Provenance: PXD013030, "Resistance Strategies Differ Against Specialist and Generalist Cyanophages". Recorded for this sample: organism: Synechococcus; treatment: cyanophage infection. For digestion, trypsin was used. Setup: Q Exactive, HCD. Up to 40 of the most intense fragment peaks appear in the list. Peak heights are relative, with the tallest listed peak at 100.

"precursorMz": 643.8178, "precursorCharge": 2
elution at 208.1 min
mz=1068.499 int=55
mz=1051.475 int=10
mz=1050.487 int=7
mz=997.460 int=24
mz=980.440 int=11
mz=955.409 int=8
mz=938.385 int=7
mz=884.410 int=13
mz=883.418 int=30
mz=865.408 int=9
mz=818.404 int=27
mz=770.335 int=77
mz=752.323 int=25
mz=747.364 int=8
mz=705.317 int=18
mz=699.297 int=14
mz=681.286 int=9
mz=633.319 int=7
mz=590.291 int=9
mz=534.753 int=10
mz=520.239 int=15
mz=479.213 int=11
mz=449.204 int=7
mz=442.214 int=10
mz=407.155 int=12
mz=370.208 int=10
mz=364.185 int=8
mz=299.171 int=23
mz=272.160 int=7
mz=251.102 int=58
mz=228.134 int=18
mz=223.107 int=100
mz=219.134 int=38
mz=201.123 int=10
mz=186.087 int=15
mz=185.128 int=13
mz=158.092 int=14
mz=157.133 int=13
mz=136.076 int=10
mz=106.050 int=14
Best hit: SYLD[+57.0215]YAINALS, probability 50%
Precursor neutral mass: 1285.621 Da
Peak labels: 106.050 -> y1, 136.076 -> imm Y, 157.133 -> internal AI-CO, 158.092 -> internal NA-CO, 185.128 -> internal AI, 186.087 -> internal NA, 201.123 -> y2-H2O, 219.134 -> y2, 223.107 -> a2, 228.134 -> internal IN, 251.102 -> b2, 272.160 -> y3-H2O, 299.171 -> internal AIN, 364.185 -> b3, 370.208 -> internal AINA, 407.155 -> internal D[+57.0215]YA, 449.204 -> internal YLD[+57.0215], 520.239 -> internal LD[+57.0215]YA, 681.286 -> b5-H2O, 699.297 -> b5, 752.323 -> b6-H2O, 770.335 -> b6, 865.408 -> b7-H2O, 883.418 -> b7, 980.440 -> b8-NH3, 997.460 -> b8, 1050.487 -> b9-H2O, 1051.475 -> b9-NH3, 1068.499 -> b9